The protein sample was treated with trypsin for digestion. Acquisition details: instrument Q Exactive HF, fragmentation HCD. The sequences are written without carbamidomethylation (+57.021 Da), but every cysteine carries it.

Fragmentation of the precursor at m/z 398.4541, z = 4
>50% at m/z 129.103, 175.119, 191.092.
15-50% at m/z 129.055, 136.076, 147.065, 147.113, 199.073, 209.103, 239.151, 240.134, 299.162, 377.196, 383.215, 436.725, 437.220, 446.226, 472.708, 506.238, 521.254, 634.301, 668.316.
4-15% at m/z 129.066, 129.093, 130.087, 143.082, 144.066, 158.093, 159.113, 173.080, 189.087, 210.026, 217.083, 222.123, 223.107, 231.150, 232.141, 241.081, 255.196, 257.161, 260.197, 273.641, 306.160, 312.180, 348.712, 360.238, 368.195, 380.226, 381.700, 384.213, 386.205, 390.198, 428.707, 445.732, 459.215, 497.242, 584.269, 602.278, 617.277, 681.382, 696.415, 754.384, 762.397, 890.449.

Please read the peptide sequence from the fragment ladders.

The 4+ precursor ion, m/z 398.4541, has neutral mass 1589.787 Da.

y series, C-terminal residue first, counted from water plus a proton (19.018):
y1 175.119: +156.101 = R
y2 306.160: +131.041 = M
y3 377.196: +71.036 = A
y4 506.238: +129.042 = E
y5 634.301: +128.063 = Q
y6 762.397: +128.096 = K
y7 890.449: +128.052 = Q
Delta (MH+ - last y): 700.35 = an unread stretch

b ladder, starting at 1.007 for a proton, read from the N-terminus:
b2 257.161: +256.154 = tentatively K + Q, order unknown
b3 386.205: +129.044 = E
b5 602.278: +216.073 = tentatively D + T, or E + S, order unknown

From b 602.278, y 890.449 and the neutral mass: 99.07 = V

Putting the steps together: <gap 256.154>E<gap 216.073>VQKQEAMR. This is not a full sequence.

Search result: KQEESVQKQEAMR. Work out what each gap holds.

KQ accounts for the 256.154 gap (calc. 256.154).
ES accounts for the 216.073 gap (calc. 216.075).
Whole peptide: calculated 1589.783 Da, measured 1589.787.

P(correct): 99%
Labelled peaks: 158.093 is y1-NH3 | 175.119 is y1 | 239.151 is b2-H2O | 240.134 is b2-NH3 | 257.161 is b2 | 306.160 is y2 | 368.195 is b3-H2O | 377.196 is y3 | 381.700 is y6++ | 386.205 is b3 | 436.725 is y7-H2O++ | 437.220 is y7-NH3++ | 445.732 is y7++ | 497.242 is b4-H2O | 506.238 is y4 | 584.269 is b5-H2O | 602.278 is b5 | 617.277 is y5-NH3 | 634.301 is y5 | 762.397 is y6 | 890.449 is y7